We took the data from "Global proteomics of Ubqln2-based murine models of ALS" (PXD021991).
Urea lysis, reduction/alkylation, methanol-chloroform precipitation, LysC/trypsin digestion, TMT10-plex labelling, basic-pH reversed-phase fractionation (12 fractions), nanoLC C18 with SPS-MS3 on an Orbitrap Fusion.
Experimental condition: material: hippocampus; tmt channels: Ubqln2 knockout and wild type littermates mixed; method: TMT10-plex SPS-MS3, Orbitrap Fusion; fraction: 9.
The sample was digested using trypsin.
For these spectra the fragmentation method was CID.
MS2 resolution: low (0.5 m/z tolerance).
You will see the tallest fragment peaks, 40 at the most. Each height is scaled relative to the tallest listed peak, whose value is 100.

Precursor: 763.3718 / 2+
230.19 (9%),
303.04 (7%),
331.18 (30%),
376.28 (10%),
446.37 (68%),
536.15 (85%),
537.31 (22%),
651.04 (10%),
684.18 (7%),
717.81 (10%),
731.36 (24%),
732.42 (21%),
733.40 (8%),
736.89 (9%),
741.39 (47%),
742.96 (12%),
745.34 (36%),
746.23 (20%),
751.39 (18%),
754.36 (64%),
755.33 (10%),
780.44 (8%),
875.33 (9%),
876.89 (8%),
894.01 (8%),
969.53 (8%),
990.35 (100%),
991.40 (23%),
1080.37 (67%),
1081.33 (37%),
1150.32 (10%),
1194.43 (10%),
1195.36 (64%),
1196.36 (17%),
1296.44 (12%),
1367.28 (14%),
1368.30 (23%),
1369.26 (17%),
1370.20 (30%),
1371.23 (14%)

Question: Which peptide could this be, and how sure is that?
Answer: (tmt)-TDWNEDC(cam)K(tmt) [99%]

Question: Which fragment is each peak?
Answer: {"b6": 990.35, "y2": 536.15, "y6": 1080.37, "p-18^2+": 754.36, "y7": 1195.36, "y6 isotope": 1081.33, "b1": 331.18, "b6 isotope": 991.40, "y2 isotope": 537.31, "y7 isotope": 1196.36, "b7": 1150.32, "y1": 376.28, "b5": 875.33, "y4": 780.44, "a1": 303.04}